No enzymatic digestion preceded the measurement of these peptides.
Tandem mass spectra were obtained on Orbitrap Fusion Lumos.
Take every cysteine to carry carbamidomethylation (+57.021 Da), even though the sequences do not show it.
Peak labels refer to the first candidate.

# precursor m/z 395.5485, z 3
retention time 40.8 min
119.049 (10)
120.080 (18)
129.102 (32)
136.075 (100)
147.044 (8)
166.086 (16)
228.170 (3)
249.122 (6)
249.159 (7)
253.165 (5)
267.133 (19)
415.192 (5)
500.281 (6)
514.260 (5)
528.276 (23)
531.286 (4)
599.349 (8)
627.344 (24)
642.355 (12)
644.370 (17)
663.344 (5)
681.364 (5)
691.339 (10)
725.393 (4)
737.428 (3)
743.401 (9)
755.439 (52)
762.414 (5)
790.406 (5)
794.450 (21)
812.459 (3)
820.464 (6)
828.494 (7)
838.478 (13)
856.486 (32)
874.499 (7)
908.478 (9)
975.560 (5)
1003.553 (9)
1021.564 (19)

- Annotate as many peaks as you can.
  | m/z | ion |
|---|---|
| 166.086 | y1 +F |
| 267.133 | y2 +T |
| 908.478 | y7 |
| 1021.564 | y8 +L |
| 691.339 | b5 |
| 790.406 | b6 +V |
| 249.122 | y2-H2O |
| 1003.553 | y8-H2O |
| 249.159 | a2 |
| 663.344 | a5 |
| 762.414 | a6 |
| 415.192 | int. REE |
| 514.260 | int. REEV |
| 528.276 | int. LREE |
| 120.080 | F immonium |
| 136.075 | Y immonium |

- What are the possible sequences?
  YLREEVKTF
How sure: firm